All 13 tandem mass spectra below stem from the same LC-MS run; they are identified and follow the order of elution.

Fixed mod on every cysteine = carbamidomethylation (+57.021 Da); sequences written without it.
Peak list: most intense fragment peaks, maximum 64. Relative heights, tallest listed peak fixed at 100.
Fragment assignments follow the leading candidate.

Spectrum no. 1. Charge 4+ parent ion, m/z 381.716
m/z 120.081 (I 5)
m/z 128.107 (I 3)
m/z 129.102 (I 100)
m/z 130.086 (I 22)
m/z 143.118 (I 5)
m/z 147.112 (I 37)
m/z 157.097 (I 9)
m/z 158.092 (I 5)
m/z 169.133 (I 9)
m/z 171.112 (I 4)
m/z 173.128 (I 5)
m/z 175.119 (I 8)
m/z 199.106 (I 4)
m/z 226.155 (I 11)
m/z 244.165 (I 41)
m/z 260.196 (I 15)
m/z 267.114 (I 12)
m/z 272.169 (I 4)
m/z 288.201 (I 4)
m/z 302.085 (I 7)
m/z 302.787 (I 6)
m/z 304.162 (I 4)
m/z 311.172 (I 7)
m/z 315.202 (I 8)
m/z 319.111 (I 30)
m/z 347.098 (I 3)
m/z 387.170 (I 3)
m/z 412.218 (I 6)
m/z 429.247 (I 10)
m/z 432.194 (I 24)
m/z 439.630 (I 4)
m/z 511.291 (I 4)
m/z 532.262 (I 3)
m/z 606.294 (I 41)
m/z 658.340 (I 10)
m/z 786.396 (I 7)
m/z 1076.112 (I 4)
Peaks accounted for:
129.10 → y1-H2O
244.17 → y2
147.11 → y1
130.09 → y1-NH3
226.16 → y2-H2O
658.34 → b6
429.25 → y4
315.20 → y3
786.40 → b7
311.17 → internal PVN
412.22 → y4-NH3
143.12 → a2
171.11 → b2
511.29 → y5-NH3
Best match: LGVNHHQIPVNAPK
Estimated confidence: 0.99
Other contenders: none
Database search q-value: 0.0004
Residues the ladder does not order: L1-G2, V3-H6, I8-V10

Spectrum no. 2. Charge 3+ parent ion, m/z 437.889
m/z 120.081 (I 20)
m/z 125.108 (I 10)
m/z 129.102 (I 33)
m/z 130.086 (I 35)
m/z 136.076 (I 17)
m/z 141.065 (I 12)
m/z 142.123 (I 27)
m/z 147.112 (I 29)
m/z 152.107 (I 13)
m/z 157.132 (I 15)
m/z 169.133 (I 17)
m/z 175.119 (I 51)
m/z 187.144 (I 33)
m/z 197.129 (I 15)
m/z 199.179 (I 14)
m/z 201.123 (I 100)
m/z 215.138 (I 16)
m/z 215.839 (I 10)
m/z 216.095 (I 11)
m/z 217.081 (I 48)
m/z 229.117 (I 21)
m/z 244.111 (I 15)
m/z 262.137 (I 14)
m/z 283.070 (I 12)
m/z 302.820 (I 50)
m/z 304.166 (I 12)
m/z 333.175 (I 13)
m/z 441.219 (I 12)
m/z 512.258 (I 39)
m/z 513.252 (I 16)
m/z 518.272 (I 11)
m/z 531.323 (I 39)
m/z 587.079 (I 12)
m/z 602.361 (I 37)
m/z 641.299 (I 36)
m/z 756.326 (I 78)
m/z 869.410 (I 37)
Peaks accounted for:
756.33 → y6
175.12 → y1
512.26 → y4
869.41 → y7
641.30 → y5
187.14 → a2
215.14 → b2
197.13 → b2-H2O
441.22 → y3
Best match: LTDLLDEAHER
Estimated confidence: 0.99
Other contenders: none
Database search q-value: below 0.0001
Source protein: Arginine--tRNA ligase (argS, B4ETN5)
Residues the ladder does not order: L1-T2, D3-L4, H9-E10

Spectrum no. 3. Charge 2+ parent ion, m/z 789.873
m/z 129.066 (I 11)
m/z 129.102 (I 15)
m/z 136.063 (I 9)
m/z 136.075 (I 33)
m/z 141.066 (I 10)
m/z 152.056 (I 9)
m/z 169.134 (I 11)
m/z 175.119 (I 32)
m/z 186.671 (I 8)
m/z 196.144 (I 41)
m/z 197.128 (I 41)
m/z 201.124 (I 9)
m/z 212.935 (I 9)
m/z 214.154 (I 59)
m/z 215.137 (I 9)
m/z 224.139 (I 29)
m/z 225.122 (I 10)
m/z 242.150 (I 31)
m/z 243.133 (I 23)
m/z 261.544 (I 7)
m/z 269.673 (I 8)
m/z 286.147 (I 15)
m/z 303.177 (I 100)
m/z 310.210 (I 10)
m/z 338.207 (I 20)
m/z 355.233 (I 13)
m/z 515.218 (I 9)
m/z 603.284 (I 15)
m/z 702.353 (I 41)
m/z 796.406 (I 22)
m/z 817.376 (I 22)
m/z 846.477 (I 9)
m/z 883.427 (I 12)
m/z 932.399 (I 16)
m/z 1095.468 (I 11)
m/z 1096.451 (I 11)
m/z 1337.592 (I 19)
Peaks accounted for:
303.18 → y2
214.15 → a2
702.35 → y6
136.08 → Imm-Y
175.12 → y1
242.15 → b2
224.14 → b2-H2O
243.13 → internal LE
817.38 → y7
338.21 → b3-NH3
1337.59 → y11
932.40 → y8
603.28 → y5
286.15 → y2-NH3
355.23 → b3
1095.47 → y9
225.12 → b2-NH3
515.22 → y4-NH3
215.14 → internal LE-CO
Best match: QLLEYDDVANDQR
Estimated confidence: 0.99
Other contenders: none
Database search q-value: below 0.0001
Source protein: Protein translocase subunit SecA (secA, B4F102)
Residues the ladder does not order: Q1-L2, A9-D11

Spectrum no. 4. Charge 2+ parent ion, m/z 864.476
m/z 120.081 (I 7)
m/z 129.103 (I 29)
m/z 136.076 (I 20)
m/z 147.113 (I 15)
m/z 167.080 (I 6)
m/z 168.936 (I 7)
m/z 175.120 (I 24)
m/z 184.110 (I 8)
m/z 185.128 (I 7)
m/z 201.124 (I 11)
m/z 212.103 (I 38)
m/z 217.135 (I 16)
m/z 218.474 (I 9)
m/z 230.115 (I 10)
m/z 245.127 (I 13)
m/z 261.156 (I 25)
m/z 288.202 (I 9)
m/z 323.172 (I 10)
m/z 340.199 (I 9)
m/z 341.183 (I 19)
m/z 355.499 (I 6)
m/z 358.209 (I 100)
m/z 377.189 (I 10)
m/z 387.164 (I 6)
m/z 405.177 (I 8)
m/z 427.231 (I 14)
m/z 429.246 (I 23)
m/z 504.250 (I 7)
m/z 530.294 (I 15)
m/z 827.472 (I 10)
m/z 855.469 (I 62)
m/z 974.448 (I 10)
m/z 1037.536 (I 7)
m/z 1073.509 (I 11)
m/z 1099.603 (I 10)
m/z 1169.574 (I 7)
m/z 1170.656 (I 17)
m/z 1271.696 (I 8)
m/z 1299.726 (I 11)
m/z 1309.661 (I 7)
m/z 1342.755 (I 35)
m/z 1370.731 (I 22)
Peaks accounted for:
358.21 → y3
855.47 → b8
212.10 → internal PN
129.10 → y1-H2O
261.16 → y2
429.25 → y4
341.18 → y3-NH3
217.14 → internal PF-CO
147.11 → y1
530.29 → y5
245.13 → internal PF
201.12 → internal LS
827.47 → a8
340.20 → y3-H2O
184.11 → internal PN-CO
120.08 → Imm-F
185.13 → internal IA
Best match: RIAELSGQPFVTAPNK
Estimated confidence: 0.90
Other contenders: none
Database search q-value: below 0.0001
Source protein: Fumarate hydratase class II (fumC, B4EVY7)
Residues the ladder does not order: R1-Q8, P9-V11

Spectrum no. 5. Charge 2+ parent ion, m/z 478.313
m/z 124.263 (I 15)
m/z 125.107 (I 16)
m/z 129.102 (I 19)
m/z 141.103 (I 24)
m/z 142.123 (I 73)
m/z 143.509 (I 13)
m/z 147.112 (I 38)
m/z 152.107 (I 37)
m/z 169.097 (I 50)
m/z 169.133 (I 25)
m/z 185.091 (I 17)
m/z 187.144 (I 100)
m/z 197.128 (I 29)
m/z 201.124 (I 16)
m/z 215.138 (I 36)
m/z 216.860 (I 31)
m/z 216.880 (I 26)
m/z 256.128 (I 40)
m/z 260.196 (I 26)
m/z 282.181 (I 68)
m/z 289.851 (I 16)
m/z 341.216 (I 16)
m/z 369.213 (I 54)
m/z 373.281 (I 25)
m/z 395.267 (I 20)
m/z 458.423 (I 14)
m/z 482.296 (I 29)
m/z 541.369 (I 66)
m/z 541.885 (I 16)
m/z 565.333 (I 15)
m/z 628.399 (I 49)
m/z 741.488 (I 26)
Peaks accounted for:
187.14 → a2
282.18 → internal PAL
541.37 → y5
369.21 → internal ISPA
628.40 → y6
256.13 → internal SPA
147.11 → y1
215.14 → b2
197.13 → b2-H2O
260.20 → y2
741.49 → y7
373.28 → y3
395.27 → internal PALL
129.10 → y1-H2O
565.33 → b6-H2O
Best match: LTISPALLK
Estimated confidence: 0.99
Other contenders: none
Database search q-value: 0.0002
Source protein: Transaldolase (tal, B4F2V2)
Residues the ladder does not order: L1-T2, P5-A6

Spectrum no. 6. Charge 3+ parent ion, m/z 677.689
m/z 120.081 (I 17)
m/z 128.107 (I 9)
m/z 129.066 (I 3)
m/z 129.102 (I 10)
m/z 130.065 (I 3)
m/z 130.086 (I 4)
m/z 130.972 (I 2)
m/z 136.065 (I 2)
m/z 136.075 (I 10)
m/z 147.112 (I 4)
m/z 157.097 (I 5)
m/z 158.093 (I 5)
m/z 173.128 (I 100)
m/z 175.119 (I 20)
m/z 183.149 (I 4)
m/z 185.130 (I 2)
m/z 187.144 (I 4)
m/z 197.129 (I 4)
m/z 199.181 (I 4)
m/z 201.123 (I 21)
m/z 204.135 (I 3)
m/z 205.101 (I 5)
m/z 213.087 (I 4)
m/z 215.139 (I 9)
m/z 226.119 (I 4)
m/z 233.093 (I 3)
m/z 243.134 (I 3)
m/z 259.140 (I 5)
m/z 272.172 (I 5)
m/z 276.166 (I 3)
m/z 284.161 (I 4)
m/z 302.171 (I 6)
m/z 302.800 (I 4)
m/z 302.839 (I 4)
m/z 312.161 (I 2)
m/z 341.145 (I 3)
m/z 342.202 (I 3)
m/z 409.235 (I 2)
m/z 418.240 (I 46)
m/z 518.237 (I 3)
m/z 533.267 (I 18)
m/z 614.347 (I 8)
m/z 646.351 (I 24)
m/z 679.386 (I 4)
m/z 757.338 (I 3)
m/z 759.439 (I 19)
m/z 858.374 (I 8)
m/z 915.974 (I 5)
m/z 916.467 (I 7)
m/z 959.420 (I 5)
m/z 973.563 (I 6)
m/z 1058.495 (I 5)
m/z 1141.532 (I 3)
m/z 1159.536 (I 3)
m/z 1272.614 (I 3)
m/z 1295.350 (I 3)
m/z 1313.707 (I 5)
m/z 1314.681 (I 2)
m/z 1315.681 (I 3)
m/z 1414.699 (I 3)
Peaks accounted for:
173.13 → a2
418.24 → y4
646.35 → y6
201.12 → b2
175.12 → y1
759.44 → y7
533.27 → y5
215.14 → internal IT
973.56 → y9
302.17 → b3
205.10 → internal TM-CO
1313.71 → y12
915.97 → y16²⁺
259.14 → y2-NH3
1058.50 → b9
158.09 → y1-NH3
226.12 → internal PQ
187.14 → internal IT-CO
197.13 → internal IT-H2O
284.16 → b3-H2O
1159.54 → b10
342.20 → internal ILD
276.17 → y2
1141.53 → b10-H2O
518.24 → internal TMER
341.15 → internal PQD
233.09 → internal TM
1272.61 → b11
Best match: SITMERPQDTIILDAATR
Estimated confidence: 0.99
Other contenders: none
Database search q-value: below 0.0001
Source protein: DNA mismatch repair protein MutS (mutS, B4F220)
Residues the ladder does not order: S1-I2, M4-R6, P7-D9

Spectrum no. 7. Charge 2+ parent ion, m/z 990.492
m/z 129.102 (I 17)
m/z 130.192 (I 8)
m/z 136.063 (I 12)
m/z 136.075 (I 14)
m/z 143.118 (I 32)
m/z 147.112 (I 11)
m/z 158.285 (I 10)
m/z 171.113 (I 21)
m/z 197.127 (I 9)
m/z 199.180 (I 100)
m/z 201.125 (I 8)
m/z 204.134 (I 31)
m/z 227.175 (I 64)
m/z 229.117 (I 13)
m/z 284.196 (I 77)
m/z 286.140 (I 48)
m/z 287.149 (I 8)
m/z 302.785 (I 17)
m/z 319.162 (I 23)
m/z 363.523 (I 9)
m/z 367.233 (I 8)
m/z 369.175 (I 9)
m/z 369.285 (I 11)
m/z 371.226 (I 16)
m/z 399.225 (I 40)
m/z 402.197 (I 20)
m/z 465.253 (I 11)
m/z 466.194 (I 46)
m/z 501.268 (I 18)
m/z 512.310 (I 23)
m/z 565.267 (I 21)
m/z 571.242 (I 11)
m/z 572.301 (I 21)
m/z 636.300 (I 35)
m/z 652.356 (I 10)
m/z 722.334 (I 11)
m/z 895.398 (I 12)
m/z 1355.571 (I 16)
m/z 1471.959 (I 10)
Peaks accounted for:
199.18 → a2
284.20 → b3
227.18 → b2
286.14 → internal GID
466.19 → y4
399.23 → internal IGID
636.30 → y6
143.12 → internal IG-CO
204.13 → y2
319.16 → y3
512.31 → b5
565.27 → y5
171.11 → internal IG
572.30 → y6-CH4SO
402.20 → y4-CH4SO
501.27 → y5-CH4SO
129.10 → y1-H2O
229.12 → internal ID
895.40 → y8
147.11 → y1
201.13 → internal ID-CO
Best match: IIGIDLGTTNSCVAVM[Oxidation]DGK
Estimated confidence: 0.98
Other contenders: none
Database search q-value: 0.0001
Source protein: Chaperone protein DnaK (dnaK, B4F2V5)
Residues the ladder does not order: I4-D5, L6-S11, C12-V13

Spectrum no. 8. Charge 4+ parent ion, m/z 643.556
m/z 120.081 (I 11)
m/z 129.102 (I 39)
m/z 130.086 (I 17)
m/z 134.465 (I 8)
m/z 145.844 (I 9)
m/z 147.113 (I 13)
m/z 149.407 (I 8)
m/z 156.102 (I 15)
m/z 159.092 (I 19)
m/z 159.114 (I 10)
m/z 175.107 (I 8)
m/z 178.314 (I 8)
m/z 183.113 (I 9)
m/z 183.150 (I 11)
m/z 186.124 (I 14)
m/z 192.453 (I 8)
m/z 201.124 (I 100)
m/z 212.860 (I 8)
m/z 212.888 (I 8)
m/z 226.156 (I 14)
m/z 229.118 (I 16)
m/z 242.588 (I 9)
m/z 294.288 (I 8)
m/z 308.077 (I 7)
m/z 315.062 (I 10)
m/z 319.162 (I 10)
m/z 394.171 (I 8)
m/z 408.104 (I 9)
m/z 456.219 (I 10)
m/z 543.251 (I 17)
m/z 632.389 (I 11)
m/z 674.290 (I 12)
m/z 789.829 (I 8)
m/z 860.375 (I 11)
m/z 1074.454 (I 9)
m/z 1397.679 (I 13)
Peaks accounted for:
201.12 → a2
129.10 → y1-H2O
159.09 → Imm-W
543.25 → y5
130.09 → y1-NH3
229.12 → b2
226.16 → internal KP
186.12 → internal GK
1397.68 → y12
147.11 → y1
674.29 → y6
860.38 → y7
456.22 → y4
319.16 → y3
1074.45 → y9
Best match: DIQDSVSEDGKPLLDVWMSHGDK
Estimated confidence: 0.90
Other contenders: none
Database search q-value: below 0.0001
Source protein: GMP synthase [glutamine-hydrolyzing] (guaA, B4EY59)
Residues the ladder does not order: D1-I2, Q3-K11, P12-L14, D15-V16, G21-D22

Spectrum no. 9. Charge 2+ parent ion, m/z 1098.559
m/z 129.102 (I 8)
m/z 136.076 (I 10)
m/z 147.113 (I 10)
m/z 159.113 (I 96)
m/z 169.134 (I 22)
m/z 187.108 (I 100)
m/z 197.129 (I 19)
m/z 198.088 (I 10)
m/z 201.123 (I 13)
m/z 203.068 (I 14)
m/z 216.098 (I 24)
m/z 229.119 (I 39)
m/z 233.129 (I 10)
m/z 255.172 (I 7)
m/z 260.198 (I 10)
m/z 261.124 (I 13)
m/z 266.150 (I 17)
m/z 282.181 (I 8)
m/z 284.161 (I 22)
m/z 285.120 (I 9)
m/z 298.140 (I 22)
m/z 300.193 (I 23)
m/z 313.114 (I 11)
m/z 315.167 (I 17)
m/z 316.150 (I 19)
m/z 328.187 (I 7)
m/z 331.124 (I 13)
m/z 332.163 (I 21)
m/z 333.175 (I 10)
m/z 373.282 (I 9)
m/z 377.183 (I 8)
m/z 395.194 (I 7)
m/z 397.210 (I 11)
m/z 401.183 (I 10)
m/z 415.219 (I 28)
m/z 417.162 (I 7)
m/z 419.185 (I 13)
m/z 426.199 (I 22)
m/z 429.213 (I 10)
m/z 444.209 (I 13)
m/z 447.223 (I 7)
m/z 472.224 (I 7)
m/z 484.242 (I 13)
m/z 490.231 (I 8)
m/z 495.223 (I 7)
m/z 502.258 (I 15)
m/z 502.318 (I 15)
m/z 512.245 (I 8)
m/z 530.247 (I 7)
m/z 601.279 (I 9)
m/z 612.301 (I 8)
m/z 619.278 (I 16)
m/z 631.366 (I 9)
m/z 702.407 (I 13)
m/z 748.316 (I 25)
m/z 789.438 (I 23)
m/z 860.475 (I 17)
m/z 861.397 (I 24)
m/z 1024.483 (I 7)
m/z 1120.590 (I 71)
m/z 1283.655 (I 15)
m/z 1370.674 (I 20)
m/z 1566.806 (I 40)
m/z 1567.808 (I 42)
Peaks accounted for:
187.11 → b2
159.11 → a2
1120.59 → y10
1567.81 → y14 13C
1566.81 → y14
229.12 → internal LD
415.22 → b4
216.10 → internal SQ
300.19 → b3
789.44 → y7
169.13 → internal PV-CO
284.16 → internal PVS
298.14 → internal LDS-H2O
332.16 → internal PYA
1370.67 → y12
197.13 → internal PV
316.15 → internal LDS
266.15 → internal PVS-H2O
860.48 → y8
1283.66 → y11
203.07 → internal DS
444.21 → internal LDSQ
201.12 → internal LD-CO
484.24 → b5-H2O
261.12 → internal YP
702.41 → y6
331.12 → internal DSQ
313.11 → internal DSQ-H2O
397.21 → b4-H2O
198.09 → internal SQ-H2O
136.08 → Imm-Y
260.20 → y2
233.13 → internal YP-CO
147.11 → y1
631.37 → y5
373.28 → y3
490.23 → internal PYASA
612.30 → b6-H2O
129.10 → y1-H2O
282.18 → b3-H2O
417.16 → internal SAEE
328.19 → internal VLD
447.22 → internal PVSY
495.22 → internal YPYA
Best match: SVLDSQPVSYPYASAEELLK
Estimated confidence: 0.99
Other contenders: none
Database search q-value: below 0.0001
Source protein: L-serine dehydratase (sdaA, B4EYC1)
Residues the ladder does not order: S1-V2, S5-Q6, P7-V8, P11-Y12

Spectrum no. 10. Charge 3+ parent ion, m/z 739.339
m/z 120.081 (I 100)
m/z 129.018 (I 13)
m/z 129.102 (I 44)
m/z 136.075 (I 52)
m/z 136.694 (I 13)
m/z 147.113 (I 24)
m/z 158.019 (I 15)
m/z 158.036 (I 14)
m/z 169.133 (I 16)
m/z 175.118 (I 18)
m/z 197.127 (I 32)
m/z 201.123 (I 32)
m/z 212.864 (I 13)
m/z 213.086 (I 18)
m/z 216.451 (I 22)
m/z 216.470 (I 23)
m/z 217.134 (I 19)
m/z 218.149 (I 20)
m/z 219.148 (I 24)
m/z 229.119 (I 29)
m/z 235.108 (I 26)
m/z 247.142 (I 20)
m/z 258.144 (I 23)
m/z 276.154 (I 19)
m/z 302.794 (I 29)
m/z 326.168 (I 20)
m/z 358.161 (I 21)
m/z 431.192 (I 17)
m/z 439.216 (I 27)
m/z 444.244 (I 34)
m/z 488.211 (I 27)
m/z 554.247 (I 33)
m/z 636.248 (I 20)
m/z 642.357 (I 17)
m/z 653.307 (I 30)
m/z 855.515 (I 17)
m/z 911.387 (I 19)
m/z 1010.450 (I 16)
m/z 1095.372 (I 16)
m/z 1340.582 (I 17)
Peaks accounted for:
120.08 → Imm-F
136.08 → Imm-Y
129.10 → y1-H2O
554.25 → y4
653.31 → y5
439.22 → y3
147.11 → y1
258.14 → y2-H2O
358.16 → internal VEE
276.15 → y2
911.39 → y7
431.19 → internal PFAD
1010.45 → y8
Best match: VSDGPFADFNGVVEEVDYEK
Estimated confidence: 0.90
Other contenders: none
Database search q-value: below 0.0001
Source protein: Transcription termination/antitermination protein NusG (nusG, B4EYV4)
Residues the ladder does not order: V1-V12

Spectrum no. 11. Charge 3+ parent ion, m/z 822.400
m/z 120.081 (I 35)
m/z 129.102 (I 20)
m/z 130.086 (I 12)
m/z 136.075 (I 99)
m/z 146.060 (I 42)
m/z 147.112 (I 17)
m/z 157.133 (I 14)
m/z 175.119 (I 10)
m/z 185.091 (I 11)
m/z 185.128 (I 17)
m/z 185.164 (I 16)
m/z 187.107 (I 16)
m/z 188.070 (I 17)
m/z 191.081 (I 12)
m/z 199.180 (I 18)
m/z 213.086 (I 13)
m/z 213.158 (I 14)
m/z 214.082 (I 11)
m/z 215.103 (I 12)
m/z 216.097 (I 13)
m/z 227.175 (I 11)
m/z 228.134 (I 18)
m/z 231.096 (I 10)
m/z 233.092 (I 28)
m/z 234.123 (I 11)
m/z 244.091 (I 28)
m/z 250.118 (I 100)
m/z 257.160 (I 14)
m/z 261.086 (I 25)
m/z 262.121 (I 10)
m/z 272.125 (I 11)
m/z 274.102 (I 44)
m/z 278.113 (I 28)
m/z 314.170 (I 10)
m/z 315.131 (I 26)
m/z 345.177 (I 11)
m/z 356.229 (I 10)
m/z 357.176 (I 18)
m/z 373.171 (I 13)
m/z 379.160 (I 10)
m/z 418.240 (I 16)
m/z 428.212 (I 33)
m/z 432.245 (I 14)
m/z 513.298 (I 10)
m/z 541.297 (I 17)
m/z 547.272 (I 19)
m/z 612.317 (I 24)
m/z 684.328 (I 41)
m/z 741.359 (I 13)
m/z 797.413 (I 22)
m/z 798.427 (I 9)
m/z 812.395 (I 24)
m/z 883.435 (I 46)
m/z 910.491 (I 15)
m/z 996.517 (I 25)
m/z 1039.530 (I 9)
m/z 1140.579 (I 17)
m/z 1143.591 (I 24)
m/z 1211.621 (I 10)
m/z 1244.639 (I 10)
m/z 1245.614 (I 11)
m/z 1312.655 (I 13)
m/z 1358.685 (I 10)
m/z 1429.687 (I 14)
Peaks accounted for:
250.12 → a2
136.08 → Imm-Y
274.10 → internal TGD
684.33 → y6
120.08 → Imm-F
278.11 → b2
261.09 → b2-NH3
797.41 → y7
129.10 → y1-H2O
547.27 → y5
1140.58 → y10
147.11 → y1
910.49 → y8
432.25 → y4
1312.66 → y12
373.17 → internal TGDV
130.09 → y1-NH3
272.13 → internal GDV
1211.62 → y11
379.16 → b3
1039.53 → y9
Best match: NYTGDVLNFETATELLHDEGVK
Estimated confidence: 0.99
Other contenders: none
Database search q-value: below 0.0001
Source protein: phosphoenolpyruvate--glycerone phosphotransferase (dhaK, B4EW90)
Residues the ladder does not order: N1-Y2, G4-E10, E19-V21
Probable co-eluting peptide: IADQLIVGGGIANTFIAAEGHSVGR (3+, m/z 822.77): y1 175.12, b2 185.13, y4 418.24, b4 428.21, b5 541.30, y6 612.32, y7 741.36, y8 812.40, y9 883.44, y10 996.52, y11 1143.59, y12 1244.64

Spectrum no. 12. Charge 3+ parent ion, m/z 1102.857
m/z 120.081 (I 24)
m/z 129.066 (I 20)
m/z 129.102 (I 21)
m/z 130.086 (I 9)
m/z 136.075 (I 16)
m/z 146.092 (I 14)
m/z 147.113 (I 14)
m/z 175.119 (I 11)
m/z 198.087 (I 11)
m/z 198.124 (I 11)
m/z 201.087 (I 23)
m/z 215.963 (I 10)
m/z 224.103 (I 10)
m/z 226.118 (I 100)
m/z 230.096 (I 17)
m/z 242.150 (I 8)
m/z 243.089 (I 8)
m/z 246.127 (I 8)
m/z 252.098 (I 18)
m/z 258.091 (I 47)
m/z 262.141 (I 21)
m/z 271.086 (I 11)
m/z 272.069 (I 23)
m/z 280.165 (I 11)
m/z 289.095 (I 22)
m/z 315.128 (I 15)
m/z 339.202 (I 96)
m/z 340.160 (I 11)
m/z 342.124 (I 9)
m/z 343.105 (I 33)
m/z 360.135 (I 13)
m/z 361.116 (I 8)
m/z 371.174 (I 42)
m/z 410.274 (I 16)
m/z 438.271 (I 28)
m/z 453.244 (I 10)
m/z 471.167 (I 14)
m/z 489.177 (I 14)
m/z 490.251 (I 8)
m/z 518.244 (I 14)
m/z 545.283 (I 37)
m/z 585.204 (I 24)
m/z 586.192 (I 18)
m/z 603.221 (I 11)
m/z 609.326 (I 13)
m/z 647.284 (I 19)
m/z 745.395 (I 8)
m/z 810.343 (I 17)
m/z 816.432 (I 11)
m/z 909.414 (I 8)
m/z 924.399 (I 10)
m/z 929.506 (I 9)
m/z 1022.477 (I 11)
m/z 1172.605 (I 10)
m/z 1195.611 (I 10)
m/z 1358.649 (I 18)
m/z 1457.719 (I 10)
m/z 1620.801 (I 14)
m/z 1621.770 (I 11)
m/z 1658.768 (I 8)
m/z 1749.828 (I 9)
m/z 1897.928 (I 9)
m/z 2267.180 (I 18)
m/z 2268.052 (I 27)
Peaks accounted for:
339.20 → internal PQL
371.17 → internal PCL
343.11 → b3-NH3
438.27 → internal PQLV
585.20 → b5-H2O
120.08 → Imm-F
272.07 → b2-NH3
289.10 → b2
129.10 → y1-H2O
262.14 → y2
647.28 → internal PCLFE
1358.65 → y11
586.19 → b5-NH3
136.08 → Imm-Y
315.13 → internal AEN
489.18 → b4
1620.80 → y13
147.11 → y1
518.24 → internal PCLF
471.17 → b4-H2O
360.14 → b3
609.33 → y5
340.16 → internal NPQ
271.09 → b2-H2O
1022.48 → b9-H2O
603.22 → b5
1195.61 → y10
924.40 → b8-NH3
453.24 → internal NPQL
1457.72 → y12
342.12 → b3-H2O
130.09 → y1-NH3
1749.83 → y14
361.12 → internal CAE
Best match: QCAENPQLVPCLFEYVYFARPDSFIDK
Estimated confidence: 0.90
Other contenders: none
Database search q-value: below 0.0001
Source protein: Amidophosphoribosyltransferase (purF, B4EZF1)
Residues the ladder does not order: Q1-C2, P6-F13, F18-D22, S23-I25

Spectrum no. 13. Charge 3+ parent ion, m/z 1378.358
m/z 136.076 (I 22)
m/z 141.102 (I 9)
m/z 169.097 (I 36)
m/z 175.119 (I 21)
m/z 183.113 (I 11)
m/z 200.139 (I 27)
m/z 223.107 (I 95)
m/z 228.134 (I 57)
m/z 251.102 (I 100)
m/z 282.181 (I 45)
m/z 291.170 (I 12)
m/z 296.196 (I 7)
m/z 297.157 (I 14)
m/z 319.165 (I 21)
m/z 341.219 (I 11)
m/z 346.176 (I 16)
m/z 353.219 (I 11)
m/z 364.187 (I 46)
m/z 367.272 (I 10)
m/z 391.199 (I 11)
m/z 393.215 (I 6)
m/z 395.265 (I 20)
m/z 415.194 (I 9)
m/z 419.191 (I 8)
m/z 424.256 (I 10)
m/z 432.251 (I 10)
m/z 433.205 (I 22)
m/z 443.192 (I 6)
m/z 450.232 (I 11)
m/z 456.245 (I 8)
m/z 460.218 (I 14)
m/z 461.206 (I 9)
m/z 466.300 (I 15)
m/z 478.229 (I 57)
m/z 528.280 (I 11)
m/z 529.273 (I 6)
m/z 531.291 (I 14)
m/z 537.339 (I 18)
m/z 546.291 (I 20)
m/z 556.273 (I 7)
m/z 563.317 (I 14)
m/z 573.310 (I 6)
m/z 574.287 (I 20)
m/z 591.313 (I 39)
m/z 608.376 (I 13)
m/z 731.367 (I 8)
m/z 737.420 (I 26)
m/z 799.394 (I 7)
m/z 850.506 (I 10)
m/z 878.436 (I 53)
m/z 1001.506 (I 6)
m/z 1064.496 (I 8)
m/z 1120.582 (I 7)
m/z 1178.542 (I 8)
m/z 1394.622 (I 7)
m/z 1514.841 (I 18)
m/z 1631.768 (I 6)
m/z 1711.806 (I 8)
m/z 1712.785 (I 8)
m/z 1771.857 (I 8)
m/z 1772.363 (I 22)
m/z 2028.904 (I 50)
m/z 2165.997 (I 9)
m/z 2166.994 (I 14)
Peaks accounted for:
251.10 → b2
223.11 → a2
478.23 → b4
228.13 → internal LN
878.44 → y7
364.19 → b3
282.18 → internal IPA
591.31 → b5
169.10 → internal PA
200.14 → internal LN-CO
136.08 → Imm-Y
175.12 → y1
574.29 → b5-NH3
395.27 → internal IPAI
537.34 → internal PAIIAA
346.18 → b3-H2O
466.30 → internal PAIIA
460.22 → b4-H2O
563.32 → a5
2166.99 → y19 13C
531.29 → y4
450.23 → a4
341.22 → internal LNI
391.20 → internal YLN
2166.00 → y19
461.21 → b4-NH3
141.10 → internal PA-CO
1064.50 → y9
731.37 → y6
1178.54 → y10
1394.62 → y12
Best match: SYLNIPAIIAAAEISGAQAIHPGYGFLSENADFAEQVER
Estimated confidence: 0.90
Other contenders: none
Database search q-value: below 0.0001
Source protein: Biotin carboxylase (accC, B4EX26)
Residues the ladder does not order: S1-Y2, P6-I20, H21-L27, S28-E29, A31-D32, A34-E35, Q36-E38

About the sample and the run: The study's record names Candida albicans and Proteus mirabilis HI4320. Conditions of this sample: strain: HI4320; medium: KBM cell culture medium; treatment: none (unconditioned medium); time: 5 h. Protease: trypsin. For these measurements the instrument was Q Exactive HF.